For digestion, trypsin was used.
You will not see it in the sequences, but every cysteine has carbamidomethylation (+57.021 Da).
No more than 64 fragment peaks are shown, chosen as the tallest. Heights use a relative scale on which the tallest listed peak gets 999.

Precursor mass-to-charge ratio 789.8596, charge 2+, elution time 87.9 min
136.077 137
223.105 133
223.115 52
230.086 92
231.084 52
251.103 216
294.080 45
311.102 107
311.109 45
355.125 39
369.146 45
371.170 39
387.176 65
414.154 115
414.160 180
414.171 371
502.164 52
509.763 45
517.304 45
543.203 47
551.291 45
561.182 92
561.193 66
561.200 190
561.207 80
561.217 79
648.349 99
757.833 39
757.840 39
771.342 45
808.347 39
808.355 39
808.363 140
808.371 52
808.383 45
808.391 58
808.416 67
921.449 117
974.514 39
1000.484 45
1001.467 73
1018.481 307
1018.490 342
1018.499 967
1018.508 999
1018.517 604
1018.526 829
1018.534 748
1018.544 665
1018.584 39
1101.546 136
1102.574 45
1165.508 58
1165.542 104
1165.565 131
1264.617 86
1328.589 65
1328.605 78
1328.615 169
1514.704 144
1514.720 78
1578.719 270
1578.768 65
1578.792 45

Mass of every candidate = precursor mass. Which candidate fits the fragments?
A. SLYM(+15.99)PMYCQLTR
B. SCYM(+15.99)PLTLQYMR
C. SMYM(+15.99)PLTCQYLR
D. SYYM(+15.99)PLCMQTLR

Option D. For the b and y ions, the match counts are 1 for A, 0 for B, 0 for C and 12 for D.

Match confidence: secure
Peaks accounted for:
136.077 imm Y
223.105 a2
251.103 b2
414.171 b3
509.763 y8 2+
517.304 y4
561.200 b4
648.349 y5
771.342 b6
808.383 y6
921.449 y7
1018.517 y8
1165.542 y9
1264.617 y10-CH4SO
1328.615 y10
1578.719 parent